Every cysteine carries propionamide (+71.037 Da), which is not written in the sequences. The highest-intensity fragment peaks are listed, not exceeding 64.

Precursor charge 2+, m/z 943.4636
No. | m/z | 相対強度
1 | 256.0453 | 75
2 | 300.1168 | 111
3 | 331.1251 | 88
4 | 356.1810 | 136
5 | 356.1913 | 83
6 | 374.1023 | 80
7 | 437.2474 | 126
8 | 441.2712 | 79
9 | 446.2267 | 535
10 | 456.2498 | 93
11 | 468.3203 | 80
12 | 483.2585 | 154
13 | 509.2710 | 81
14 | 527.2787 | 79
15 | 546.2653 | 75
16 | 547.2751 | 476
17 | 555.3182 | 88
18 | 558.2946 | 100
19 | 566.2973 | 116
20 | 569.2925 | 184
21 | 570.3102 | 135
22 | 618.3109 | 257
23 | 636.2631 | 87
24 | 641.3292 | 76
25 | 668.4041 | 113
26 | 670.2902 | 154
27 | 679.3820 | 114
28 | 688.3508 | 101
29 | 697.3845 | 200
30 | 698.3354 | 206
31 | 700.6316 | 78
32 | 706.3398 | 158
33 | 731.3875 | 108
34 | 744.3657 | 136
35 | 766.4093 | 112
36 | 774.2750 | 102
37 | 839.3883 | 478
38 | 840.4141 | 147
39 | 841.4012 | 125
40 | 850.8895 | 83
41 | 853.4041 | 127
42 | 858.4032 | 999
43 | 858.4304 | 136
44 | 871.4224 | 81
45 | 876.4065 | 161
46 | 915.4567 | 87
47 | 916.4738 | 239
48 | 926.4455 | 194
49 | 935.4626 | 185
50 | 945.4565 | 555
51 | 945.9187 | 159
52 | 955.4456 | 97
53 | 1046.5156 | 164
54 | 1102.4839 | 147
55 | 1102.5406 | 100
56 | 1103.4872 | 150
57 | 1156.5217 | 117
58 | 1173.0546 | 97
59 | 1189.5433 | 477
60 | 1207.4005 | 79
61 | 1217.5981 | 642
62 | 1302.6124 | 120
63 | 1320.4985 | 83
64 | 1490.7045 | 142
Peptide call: GLPQSTISFDGIYANM(+15.99)R
Match probability: 99%
PTMs: oxidation on M16 | Elemental formula: C82H128N22O27S | Theoretical neutral mass: 1884.9040 Da | Bond coverage: 9 of 16 | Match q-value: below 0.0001 | Observed mass: 1884.913 Da
Matched peaks: 483.2585 (b5), 527.2787 (int(PQSTI)), 566.2973 (b6-H2O), 670.2902 (y5), 679.3820 (b7-H2O), 697.3845 (b7), 766.4093 (b8-H2O), 840.4141 (y7), 858.4032 (y15^2), 955.4456 (y8), 1046.5156 (b10), 1102.4839 (y9), 1103.4872 (y9 M+1), 1189.5433 (y10), 1302.6124 (y11), 1490.7045 (y13)

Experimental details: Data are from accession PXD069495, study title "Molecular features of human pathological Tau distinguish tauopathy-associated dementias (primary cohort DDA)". The material is from Homo sapiens. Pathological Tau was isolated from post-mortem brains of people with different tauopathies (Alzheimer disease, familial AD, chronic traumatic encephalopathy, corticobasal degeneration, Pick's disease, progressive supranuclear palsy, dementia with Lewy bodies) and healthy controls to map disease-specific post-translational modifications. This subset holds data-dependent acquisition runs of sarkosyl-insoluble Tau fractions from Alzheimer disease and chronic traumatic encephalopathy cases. Conditions of this sample: material: cerebral cortex; clinical group: chronic traumatic encephalopathy; extract: sarkosyl-insoluble fraction. Digestion was done with trypsin. Which instrument? timsTOF Pro.